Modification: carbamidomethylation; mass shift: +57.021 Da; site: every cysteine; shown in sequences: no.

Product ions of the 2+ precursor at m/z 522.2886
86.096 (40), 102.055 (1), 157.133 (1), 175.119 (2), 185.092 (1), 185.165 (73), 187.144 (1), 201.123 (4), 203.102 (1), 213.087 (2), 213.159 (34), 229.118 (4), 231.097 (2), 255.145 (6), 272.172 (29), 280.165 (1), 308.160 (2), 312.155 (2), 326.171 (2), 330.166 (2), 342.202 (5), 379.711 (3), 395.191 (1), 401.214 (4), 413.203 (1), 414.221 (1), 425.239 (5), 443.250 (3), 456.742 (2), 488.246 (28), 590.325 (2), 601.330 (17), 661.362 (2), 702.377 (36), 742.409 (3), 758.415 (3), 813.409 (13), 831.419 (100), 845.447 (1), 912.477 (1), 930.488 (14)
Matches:
  IVETISEPR - 0.99
Molecular formula: C45H78N12O16
Share of listed intensity explained: 93%
Cleavages seen: 8 of 8
From protein: Polyribonucleotide nucleotidyltransferase (pnp, A0A2G9IGZ6)
Position in protein: 547-555
Taxon: Prevotella intermedia
Neutral mass: 1042.563 Da
Peak identities: y7 (831.419) | a2 (185.165) | imm(L/I) (86.096) | y6 (702.377) | b2 (213.159) | y2 (272.172) | y4 (488.246) | y5 (601.330) | y8 (930.488) | y7-H2O (813.409) | y2-NH3 (255.145) | b4-H2O (425.239) | b3 (342.202) | int. VE (229.118) | y3 (401.214) | b4 (443.250) | y1 (175.119) | int. ET-H2O (213.087) | y8-H2O 2+ (456.742) | int. VET (330.166) | int. ET (231.097) | int. VET-H2O (312.155) | y8-H2O (912.477) | imm(E) (102.055) | int. ET-CO (203.102)
Probable second peptide in the scan: LSSPATLNSR/2 at m/z 523.28, with b2 (201.123) | y5 (590.325) | y6 (661.362) | y7 (758.415) | y8 (845.447)

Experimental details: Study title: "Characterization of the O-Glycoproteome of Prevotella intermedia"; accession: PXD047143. Organism(s): Prevotella intermedia ATCC 25611 = DSM 20706. Recorded for this sample: strain: ATCC 25611. Cleaved with trypsin. MS/MS acquired on Orbitrap Fusion Lumos.